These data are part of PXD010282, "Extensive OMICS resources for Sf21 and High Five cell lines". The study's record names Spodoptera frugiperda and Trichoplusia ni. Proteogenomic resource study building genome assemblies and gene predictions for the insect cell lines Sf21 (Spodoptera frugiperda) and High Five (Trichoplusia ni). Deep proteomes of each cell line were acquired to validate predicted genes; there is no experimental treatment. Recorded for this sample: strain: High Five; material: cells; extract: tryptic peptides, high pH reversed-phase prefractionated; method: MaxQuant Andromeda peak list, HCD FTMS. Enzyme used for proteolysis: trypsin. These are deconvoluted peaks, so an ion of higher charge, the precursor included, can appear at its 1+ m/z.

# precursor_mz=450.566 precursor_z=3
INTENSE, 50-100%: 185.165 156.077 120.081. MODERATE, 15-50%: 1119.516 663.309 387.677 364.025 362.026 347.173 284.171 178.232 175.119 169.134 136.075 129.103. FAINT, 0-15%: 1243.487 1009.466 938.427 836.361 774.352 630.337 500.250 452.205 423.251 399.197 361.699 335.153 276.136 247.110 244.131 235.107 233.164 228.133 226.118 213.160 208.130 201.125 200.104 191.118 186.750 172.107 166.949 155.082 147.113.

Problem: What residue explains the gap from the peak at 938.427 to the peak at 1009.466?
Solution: The gap is 71.039, which matches alanine (A), residue mass 71.037.

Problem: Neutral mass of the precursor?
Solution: 1348.676 Da = 3 × (m/z − 1.00728).

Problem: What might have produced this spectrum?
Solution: LVQAFQYTDKH
ID confidence: 99%

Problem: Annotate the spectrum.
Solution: 156.077 y1, 284.171 y2, 399.197 y3, 200.104 y3++, 500.250 y4, 663.309 y5, 938.427 y7, 1009.466 y8, 213.160 b2, 774.352 y6-NH3, 387.677 y6-NH3++, 1119.516 y9-H2O, 185.165 a2, 228.133 internal VQ, 244.131 internal DK, 276.136 internal FQ, 347.173 internal QAF, 120.081 imm F, 136.075 imm Y

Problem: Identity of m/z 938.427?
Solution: At m/z 938.427 the ion is y7, which denotes the last 7 residues (FQYTDKH), charge 1+.

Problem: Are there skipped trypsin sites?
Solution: Yes, 1; the enzyme did not cut after K10.

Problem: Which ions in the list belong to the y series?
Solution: y1, y2, y3, y4, y5, y7 and y8.